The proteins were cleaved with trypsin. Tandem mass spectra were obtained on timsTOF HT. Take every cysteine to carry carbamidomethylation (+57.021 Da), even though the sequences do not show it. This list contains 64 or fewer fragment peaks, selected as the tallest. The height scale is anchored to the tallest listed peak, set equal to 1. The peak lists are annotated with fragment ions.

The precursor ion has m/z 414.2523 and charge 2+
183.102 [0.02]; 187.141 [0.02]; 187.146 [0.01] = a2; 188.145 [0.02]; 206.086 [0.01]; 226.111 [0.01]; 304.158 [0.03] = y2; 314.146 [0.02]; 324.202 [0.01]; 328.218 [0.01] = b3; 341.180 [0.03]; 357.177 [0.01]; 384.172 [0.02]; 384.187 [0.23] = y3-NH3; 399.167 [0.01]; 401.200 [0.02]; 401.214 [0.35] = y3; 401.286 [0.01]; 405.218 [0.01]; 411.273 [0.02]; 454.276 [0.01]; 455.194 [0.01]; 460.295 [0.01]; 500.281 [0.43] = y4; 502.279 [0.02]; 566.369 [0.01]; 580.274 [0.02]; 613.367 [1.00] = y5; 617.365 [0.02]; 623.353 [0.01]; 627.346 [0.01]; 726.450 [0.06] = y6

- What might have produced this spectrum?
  {"TLIVPER": "99%"}

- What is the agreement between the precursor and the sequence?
  Taking 414.2529 as the calculated m/z, the error equals -1.5 ppm.

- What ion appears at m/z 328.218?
  Ion: b3. m/z: 328.218. Corresponds to the first 3 residues (TLI), charge 1+.